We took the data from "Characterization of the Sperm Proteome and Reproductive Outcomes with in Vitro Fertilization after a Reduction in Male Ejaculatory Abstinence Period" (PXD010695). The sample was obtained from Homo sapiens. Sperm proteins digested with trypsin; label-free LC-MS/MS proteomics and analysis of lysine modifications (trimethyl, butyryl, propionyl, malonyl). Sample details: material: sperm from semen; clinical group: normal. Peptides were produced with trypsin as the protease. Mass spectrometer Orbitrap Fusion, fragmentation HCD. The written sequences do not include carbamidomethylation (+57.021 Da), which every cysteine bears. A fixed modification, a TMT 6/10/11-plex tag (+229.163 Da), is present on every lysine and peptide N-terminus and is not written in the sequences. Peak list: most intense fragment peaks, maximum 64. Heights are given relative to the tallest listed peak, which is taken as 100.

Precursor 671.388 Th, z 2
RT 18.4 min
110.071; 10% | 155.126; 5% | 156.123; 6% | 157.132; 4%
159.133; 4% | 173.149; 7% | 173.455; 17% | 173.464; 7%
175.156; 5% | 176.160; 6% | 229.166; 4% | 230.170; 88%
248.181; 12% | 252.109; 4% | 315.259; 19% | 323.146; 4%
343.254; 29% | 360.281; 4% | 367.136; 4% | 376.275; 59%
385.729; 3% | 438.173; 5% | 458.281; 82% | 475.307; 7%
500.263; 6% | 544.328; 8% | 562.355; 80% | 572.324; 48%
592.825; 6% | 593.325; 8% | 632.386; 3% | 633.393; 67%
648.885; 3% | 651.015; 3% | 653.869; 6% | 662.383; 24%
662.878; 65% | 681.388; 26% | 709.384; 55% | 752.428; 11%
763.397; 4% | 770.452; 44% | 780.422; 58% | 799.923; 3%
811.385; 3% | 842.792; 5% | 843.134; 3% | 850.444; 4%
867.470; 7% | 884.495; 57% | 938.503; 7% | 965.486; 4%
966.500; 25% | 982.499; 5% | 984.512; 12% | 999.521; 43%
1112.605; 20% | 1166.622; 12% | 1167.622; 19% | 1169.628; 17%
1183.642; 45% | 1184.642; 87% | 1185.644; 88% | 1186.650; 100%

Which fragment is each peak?
* 376.275 = y1
* 562.355 = y2
* 633.393 = y3
* 770.452 = y4
* 385.729 = y4++
* 884.495 = y5
* 999.521 = y6
* 500.263 = y6++
* 343.254 = b1
* 458.281 = b2
* 572.324 = b3
* 709.384 = b4
* 780.422 = b5
* 966.500 = b6
* 867.470 = y5-NH3
* 982.499 = y6-NH3
* 763.397 = b5-NH3
* 315.259 = a1
* 544.328 = a3
* 681.388 = a4
* 752.428 = a5
* 938.503 = a6
* 662.383 = parent-H2O++
* 662.878 = parent-NH3++
* 252.109 = internal NH
* 323.146 = internal NHA
* 367.136 = internal N[+0.9840]NH
* 438.173 = internal N[+0.9840]NHA
* 110.071 = immonium H
* 230.170 = intact tag

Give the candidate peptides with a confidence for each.
IN[+0.9840]NHAWK (prob. 0.99)